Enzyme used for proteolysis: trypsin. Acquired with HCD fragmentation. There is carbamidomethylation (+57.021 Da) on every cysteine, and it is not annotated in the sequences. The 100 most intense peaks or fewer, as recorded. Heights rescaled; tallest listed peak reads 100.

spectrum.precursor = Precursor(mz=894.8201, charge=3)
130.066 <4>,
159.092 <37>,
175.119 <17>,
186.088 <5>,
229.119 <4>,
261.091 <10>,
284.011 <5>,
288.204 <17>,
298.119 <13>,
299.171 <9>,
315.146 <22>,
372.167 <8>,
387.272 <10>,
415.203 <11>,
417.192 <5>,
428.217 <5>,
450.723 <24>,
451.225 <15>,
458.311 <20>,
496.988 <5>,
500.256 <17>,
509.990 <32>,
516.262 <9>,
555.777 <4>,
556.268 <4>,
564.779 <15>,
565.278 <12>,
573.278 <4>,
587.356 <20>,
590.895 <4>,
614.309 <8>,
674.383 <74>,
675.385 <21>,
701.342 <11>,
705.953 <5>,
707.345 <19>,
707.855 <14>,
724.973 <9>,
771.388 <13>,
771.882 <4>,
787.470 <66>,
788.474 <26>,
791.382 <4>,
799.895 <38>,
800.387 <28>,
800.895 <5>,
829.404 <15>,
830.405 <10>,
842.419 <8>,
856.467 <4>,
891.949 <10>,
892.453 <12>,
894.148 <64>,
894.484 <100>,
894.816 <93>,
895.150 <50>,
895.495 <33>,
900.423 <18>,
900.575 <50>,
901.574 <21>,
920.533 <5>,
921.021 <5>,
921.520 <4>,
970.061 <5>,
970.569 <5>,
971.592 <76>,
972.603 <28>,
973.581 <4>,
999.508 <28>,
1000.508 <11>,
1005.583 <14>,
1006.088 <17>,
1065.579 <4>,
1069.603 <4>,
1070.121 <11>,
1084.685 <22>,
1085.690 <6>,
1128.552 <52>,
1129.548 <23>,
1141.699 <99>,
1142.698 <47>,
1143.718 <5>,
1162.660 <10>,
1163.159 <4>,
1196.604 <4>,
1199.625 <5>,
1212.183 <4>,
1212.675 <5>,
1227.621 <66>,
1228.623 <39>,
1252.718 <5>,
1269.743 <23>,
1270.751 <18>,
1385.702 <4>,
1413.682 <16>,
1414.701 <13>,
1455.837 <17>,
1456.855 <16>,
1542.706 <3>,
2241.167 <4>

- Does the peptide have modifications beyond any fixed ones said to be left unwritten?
  Nope.

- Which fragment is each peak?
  [(175.119, "y(1) +R"), (288.204, "y(2) +L"), (387.272, "y(3) +V"), (458.311, "y(4) +A"), (587.356, "y(5) +E"), (674.383, "y(6) +S"), (787.470, "y(7) +L"), (971.592, "y(9) +AL"), (1084.685, "y(10) +L"), (1141.699, "y(11) +G"), (1269.743, "y(12) +Q"), (1455.837, "y(13) +W"), (417.192, "b(3) +RME"), (516.262, "b(4) +V"), (573.278, "b(5) +G"), (701.342, "b(6) +Q"), (829.404, "b(7) +Q"), (415.203, "b(7)++"), (450.723, "b(8)++ +A"), (999.508, "b(9) +V"), (500.256, "b(9)++"), (1128.552, "b(10) +E"), (564.779, "b(10)++"), (1227.621, "b(11) +V"), (614.309, "b(11)++"), (1413.682, "b(12) +W"), (707.345, "b(12)++"), (771.388, "b(13)++ +Q"), (799.895, "b(14)++ +G"), (891.949, "b(16)++ +LA"), (1252.718, "y(12)-NH3"), (555.777, "b(10)-H2O++"), (556.268, "b(10)-NH3++"), (791.382, "b(14)-NH3++"), (1199.625, "a(11)"), (1385.702, "a(12)"), (894.816, "precursor+++"), (186.088, "int(GQ)"), (229.119, "int(EV)"), (261.091, "int(ME)"), (299.171, "int(QAV)"), (315.146, "int(WQ)"), (372.167, "int(WQG)"), (428.217, "int(QAVE)"), (159.092, "immonium W"), (451.225, "b(8)++ iso1"), (565.278, "b(10)++ iso1"), (675.385, "y(6) iso1"), (788.474, "y(7) iso1"), (830.405, "b(7) iso1"), (892.453, "b(16)++ iso1"), (895.150, "precursor+++ iso1"), (972.603, "y(9) iso1"), (1000.508, "b(9) iso1"), (1085.690, "y(10) iso1"), (1129.548, "b(10) iso1"), (1142.698, "y(11) iso1"), (1228.623, "b(11) iso1"), (1270.751, "y(12) iso1")]

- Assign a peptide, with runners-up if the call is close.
  RMEVGQQAVEVWQGLALLSEAVLR, 99%

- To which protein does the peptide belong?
  Erythropoietin (EPO, P01588), residues 80 to 103.

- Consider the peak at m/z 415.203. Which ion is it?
  At m/z 415.203: b(7)++, corresponding to the first 7 residues (RMEVGQQ), charge 2+.